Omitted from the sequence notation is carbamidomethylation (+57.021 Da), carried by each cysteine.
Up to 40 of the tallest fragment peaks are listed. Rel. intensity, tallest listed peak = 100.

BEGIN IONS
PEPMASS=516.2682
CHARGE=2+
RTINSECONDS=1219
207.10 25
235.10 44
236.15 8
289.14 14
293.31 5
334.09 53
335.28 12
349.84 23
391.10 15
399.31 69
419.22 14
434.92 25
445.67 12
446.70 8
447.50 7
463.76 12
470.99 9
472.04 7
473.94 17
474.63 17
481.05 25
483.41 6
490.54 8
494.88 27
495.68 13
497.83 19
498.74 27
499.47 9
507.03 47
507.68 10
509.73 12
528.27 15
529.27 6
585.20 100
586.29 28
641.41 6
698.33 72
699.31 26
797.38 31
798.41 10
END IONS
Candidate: YAVIGHSER
Est. probability: 99%
Modified residues: none
Precursor mass error: +2.2 ppm
Source protein: Triosephosphate isomerase (tpiA, A0ABT5UR85)
Stretches of unproven order: S7-R9
Peak labels: 391.10 y3 +SER | 528.27 y4 +H | 585.20 y5 +G | 293.31 y5++ | 698.33 y6 +I | 349.84 y6++ | 797.38 y7 +V | 399.31 y7++ | 434.92 y8++ +A | 235.10 b2 +YA | 334.09 b3 +V | 641.41 b6 +IGH | 207.10 a2 | 419.22 a4 | 507.03 precursor-H2O++ | 529.27 y4 13C | 586.29 y5 13C | 699.31 y6 13C | 798.41 y7 13C

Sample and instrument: Taxon: Eubacterium limosum. Proteome of Eubacterium limosum grown on gamma-butyrobetaine to identify enzymes for its demethylation. Four biological replicate cultures were analyzed; comparison to lactate-grown cells comes from earlier datasets. The sample: strain: ATCC 8486; genome: CP019962.1; material: cells; treatment: gamma-butyrobetaine as growth substrate; dose: 50 mM; medium: defined anaerobic low salt medium. The proteins were cleaved with trypsin. The data come from Orbitrap Fusion. Low-resolution MS/MS; allow 0.5 m/z on fragment masses.